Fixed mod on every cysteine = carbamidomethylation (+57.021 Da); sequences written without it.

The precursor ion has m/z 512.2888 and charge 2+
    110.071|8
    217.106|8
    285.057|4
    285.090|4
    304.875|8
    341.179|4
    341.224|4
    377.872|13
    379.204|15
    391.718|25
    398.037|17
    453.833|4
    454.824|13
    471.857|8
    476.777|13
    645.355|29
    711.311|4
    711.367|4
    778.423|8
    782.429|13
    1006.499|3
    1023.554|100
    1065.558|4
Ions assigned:
645.355	y6
782.429	y7
391.718	y7^2+
476.777	y9^2+
379.204	b4
778.423	b8
110.071	immonium H
Top candidate: AGIHATLNAR
Match confidence: 0.90
Modified residues: none
Mass error: +0.9 ppm
Share of listed intensity explained: 35%
Bonds covered: 4 of 9
Precursor neutral mass: 1022.563 Da

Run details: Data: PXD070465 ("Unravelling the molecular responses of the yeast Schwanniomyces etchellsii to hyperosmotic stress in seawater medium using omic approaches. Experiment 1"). Recorded for this sample: organism: Schwanniomyces etchellsii; strain: CECT 11406; material: yeast cells. Proteolytic enzyme: trypsin. Instrument | TripleTOF 6600+.